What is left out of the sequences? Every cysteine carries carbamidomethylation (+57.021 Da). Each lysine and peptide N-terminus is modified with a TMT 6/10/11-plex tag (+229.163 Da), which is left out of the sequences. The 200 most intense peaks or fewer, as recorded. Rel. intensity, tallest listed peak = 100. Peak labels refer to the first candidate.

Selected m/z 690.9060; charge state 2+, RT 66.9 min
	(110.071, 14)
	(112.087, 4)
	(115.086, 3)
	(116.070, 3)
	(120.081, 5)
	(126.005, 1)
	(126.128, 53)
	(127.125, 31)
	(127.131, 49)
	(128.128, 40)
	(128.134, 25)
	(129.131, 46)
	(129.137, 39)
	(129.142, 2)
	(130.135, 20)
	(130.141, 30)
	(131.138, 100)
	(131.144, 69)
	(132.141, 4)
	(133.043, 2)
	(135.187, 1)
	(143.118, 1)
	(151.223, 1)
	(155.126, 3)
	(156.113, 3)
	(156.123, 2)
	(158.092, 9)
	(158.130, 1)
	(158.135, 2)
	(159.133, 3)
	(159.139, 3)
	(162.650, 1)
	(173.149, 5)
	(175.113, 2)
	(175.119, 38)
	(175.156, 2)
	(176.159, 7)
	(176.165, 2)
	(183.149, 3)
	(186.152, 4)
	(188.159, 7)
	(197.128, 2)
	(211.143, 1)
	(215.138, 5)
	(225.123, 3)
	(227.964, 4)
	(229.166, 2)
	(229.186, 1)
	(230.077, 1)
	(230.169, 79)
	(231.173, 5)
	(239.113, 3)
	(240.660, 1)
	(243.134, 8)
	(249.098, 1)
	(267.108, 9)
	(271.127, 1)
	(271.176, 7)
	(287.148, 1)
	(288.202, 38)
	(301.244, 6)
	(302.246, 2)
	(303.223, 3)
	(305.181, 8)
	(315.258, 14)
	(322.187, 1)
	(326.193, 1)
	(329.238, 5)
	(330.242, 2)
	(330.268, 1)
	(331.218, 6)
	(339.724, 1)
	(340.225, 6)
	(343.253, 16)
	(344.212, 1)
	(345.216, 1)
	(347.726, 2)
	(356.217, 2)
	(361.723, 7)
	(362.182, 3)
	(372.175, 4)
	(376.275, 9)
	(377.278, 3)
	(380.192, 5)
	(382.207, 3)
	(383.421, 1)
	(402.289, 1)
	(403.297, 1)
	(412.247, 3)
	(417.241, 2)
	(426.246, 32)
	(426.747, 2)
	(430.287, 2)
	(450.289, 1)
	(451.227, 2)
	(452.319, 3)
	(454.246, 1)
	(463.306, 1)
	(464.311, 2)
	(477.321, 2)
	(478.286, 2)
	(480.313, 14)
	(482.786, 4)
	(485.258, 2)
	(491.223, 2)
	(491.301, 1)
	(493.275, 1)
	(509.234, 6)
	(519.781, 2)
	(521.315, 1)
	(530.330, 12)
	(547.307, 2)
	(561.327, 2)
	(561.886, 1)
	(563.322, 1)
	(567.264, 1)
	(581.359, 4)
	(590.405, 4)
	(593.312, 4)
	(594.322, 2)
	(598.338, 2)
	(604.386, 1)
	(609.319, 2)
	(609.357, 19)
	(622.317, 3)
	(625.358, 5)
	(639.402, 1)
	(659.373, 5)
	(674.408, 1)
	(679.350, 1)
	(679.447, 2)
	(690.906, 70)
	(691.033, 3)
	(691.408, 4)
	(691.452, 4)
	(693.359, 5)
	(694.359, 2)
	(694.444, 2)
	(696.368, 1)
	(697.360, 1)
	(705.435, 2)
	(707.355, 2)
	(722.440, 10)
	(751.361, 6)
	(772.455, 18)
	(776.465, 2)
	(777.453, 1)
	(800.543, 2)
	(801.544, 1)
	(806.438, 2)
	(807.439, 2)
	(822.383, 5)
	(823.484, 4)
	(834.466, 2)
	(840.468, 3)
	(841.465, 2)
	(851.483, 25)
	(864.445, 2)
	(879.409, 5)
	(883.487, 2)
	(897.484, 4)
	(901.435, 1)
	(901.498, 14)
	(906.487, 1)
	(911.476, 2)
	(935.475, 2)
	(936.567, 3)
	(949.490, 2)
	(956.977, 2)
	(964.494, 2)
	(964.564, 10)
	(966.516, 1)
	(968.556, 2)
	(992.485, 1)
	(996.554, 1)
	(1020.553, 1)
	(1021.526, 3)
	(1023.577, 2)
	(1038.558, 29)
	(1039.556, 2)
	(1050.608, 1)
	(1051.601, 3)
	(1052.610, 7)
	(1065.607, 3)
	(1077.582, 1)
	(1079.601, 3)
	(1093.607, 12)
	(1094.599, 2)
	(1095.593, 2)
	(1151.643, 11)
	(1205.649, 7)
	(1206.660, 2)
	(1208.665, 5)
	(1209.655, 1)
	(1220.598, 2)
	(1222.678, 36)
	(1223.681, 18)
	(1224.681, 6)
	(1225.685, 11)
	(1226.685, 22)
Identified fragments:
175.119 → y(1)
288.202 → y(2)
417.241 → y(3)
530.330 → y(4)
659.373 → y(5)
772.455 → y(6)
901.498 → y(7)
1038.558 → y(8)
519.781 → y(8)++
343.253 → b(1)
480.313 → b(2)
609.357 → b(3)
722.440 → b(4)
361.723 → b(4)++
851.483 → b(5)
426.246 → b(5)++
964.564 → b(6)
482.786 → b(6)++
1093.607 → b(7)
547.307 → b(7)++
158.092 → y(1)-NH3
271.176 → y(2)-NH3
883.487 → y(7)-H2O
1020.553 → y(8)-H2O
1021.526 → y(8)-NH3
315.258 → a(1)
452.319 → a(2)
581.359 → a(3)
694.444 → a(4)
823.484 → a(5)
936.567 → a(6)
1065.607 → a(7)
690.906 → precursor++
215.138 → int(EL-CO)
225.123 → int(EL-H2O)
239.113 → int(HE-CO)
243.134 → int(EL)
249.098 → int(HE-H2O)
267.108 → int(HE)
356.217 → int(LEL)
362.182 → int(HEL-H2O)
372.175 → int(ELE)
380.192 → int(HEL)
485.258 → int(ELEL)
509.234 → int(HELE)
110.071 → H immonium
112.087 → R-NH3 immonium
230.169 → whole tag
126.128 → reporter
127.125 → reporter
127.131 → reporter
128.128 → reporter
128.134 → reporter
129.131 → reporter
129.137 → reporter
129.142 → reporter
130.135 → reporter
130.141 → reporter
131.138 → reporter
131.144 → reporter
132.141 → reporter isotope
231.173 → whole tag isotope
426.747 → b(5)++ isotope
691.408 → precursor++ isotope
1039.556 → y(8) isotope
Match: LHELELELR 99%
Modifications: only the fixed ones | Molecular formula: C59[13C]4H106N15[15N]O18 | Calculated mass: 1379.7976 Da | Backbone bonds with an ion: 8 of 8 | Protein match: Paramyosin, long form (Prm, P35415) | Order not fixed by the main ion series: none

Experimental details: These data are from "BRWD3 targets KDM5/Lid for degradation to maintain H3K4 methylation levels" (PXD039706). The specimen is from Drosophila melanogaster. Sample details: material: embryos; time: 18-24 h after egg laying; extract: anti-HA immunoprecipitation; mixed conditions: BRWD3-HA IP and Oregon-R control IP, 3 replicates each. Digest: trypsin. Fragmentation: HCD; instrument: Orbitrap Fusion.